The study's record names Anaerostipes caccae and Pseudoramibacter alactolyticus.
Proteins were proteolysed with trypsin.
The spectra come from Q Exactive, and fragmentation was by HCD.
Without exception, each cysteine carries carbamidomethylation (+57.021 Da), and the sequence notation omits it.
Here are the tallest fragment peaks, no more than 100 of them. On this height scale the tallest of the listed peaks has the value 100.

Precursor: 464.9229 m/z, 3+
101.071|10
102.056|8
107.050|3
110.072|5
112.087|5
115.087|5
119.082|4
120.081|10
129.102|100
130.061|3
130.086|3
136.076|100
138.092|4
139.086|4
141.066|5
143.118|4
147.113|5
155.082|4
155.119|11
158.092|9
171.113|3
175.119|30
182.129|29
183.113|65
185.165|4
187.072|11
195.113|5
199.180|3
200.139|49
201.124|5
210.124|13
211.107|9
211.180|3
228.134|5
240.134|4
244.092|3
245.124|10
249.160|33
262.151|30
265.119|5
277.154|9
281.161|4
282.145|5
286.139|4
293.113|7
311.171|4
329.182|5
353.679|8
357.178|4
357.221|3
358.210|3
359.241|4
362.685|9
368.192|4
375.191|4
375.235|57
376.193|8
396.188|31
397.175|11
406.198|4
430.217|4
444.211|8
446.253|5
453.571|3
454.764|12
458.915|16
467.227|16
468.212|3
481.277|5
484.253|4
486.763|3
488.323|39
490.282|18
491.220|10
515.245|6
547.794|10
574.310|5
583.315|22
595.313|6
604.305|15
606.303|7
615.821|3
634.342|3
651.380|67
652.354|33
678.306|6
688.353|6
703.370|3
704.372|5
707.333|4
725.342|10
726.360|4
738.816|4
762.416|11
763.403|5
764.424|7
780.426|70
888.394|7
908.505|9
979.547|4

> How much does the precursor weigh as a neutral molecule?
In daltons, 1391.747, from (m/z − 1.00728) × 3.

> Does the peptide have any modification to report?
No.

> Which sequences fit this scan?
QVADAKEYLLSR (confidence 99%)

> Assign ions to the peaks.
a1	101.07
immonium E	102.06
immonium R-NH3	112.09
immonium Y	136.08
int. VA-CO	143.12
y1-NH3	158.09
int. VA	171.11
y1	175.12
int. LS-H2O	183.11
int. AD	187.07
a2	200.14
int. LS	201.12
b2-H2O	210.12
b2-NH3	211.11
b2	228.13
y2-NH3	245.12
int. YL-CO	249.16
y2	262.15
int. EY-CO	265.12
int. YL	277.15
b3-H2O	281.16
b3-NH3	282.15
int. VAD	286.14
int. EY	293.11
int. AKE-H2O	311.17
int. AKE	329.18
int. VADA	357.18
y3-H2O	357.22
y3-NH3	358.21
b7-H2O 2+	362.69
y3	375.24
b4-H2O	396.19
b4-NH3	397.18
int. EYL	406.20
int. DAKE	444.21
y7-NH3 2+	446.25
y7 2+	454.76
precursor-H2O 3+	458.92
b5-H2O	467.23
b5-NH3	468.21
y8-H2O 2+	481.28
y4	488.32
y8 2+	490.28
y9 2+	547.79
y10-H2O 2+	574.31
y10 2+	583.32
y5	651.38
b7-NH3	725.34
y6-H2O	762.42
y6-NH3	763.40
y6	780.43